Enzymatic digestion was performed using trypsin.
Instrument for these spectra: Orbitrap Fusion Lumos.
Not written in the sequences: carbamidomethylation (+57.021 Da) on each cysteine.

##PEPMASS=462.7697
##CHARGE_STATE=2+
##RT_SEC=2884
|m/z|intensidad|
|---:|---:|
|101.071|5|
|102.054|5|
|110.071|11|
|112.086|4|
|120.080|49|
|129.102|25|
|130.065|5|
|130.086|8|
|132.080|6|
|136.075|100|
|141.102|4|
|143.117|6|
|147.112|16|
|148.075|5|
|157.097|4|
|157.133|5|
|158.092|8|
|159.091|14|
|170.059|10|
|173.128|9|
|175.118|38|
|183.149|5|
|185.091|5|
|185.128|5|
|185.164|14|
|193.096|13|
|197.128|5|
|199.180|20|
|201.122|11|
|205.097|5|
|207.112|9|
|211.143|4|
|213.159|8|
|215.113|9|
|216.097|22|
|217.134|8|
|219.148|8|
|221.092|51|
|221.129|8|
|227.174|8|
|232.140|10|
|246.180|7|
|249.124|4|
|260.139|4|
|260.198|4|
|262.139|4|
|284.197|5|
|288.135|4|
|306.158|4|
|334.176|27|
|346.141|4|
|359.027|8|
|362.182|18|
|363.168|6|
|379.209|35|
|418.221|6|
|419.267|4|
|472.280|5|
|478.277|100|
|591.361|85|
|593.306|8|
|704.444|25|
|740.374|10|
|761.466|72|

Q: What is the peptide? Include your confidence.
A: YGLIVFGR
Assignment confidence: 99%

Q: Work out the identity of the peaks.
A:
112.086 → imm(R-NH3)
120.080 → imm(F)
136.075 → imm(Y)
158.092 → y1-NH3
175.118 → y1
185.164 → internal-IV-CO
193.096 → a2
199.180 → internal-LI-CO
205.097 → internal-FG
213.159 → internal-IV
215.113 → y2-NH3
221.092 → b2
227.174 → internal-LI
232.140 → y2
284.197 → internal-GLI
334.176 → b3
362.182 → y3-NH3
379.209 → y3
478.277 → y4
591.361 → y5
704.444 → y6
761.466 → y7

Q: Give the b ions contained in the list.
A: b2 and b3.

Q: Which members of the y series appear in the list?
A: y1, y2, y3, y4, y5, y6 and y7.

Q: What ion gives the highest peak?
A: The peak at m/z 136.075 comes from imm(Y), that is, the immonium ion of tyrosine.